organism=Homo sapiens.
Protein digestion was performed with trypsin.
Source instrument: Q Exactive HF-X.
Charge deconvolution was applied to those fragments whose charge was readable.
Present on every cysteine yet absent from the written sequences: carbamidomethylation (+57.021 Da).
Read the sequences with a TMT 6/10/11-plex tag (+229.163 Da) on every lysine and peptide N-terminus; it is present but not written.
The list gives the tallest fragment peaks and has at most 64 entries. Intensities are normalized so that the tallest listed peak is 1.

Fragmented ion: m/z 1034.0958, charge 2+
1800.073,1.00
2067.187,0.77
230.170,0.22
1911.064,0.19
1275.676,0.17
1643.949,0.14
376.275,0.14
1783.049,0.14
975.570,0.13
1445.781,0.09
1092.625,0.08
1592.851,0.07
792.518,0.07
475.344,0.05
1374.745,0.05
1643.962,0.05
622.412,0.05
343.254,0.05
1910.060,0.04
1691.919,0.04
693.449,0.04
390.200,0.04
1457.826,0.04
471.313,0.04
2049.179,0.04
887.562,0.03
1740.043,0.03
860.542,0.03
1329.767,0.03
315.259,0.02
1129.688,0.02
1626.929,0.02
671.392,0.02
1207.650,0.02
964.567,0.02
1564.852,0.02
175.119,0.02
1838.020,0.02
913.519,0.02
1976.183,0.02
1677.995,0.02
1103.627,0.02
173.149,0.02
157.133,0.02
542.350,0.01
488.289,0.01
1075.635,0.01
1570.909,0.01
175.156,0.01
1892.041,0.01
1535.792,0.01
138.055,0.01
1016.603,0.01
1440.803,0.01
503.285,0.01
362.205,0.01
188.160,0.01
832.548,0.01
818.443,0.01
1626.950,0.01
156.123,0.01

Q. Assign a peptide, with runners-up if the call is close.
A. CLKDGAGDVAFVK, 0.99

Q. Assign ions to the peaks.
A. 376.275 (y1); 475.344 (y2); 622.412 (y3); 693.449 (y4); 792.518 (y5); 964.567 (y7); 1092.625 (y9); 1207.650 (y10); 1677.995 (y12); 390.200 (b1); 503.285 (b2); 860.542 (b3); 975.570 (b4); 1103.627 (b6); 1275.676 (b8); 1374.745 (b9); 1445.781 (b10); 1592.851 (b11); 1691.919 (b12); 362.205 (a1); 832.548 (a3); 1075.635 (a6); 1564.852 (a11); 2067.187 (p); 230.170 (cleaved tag)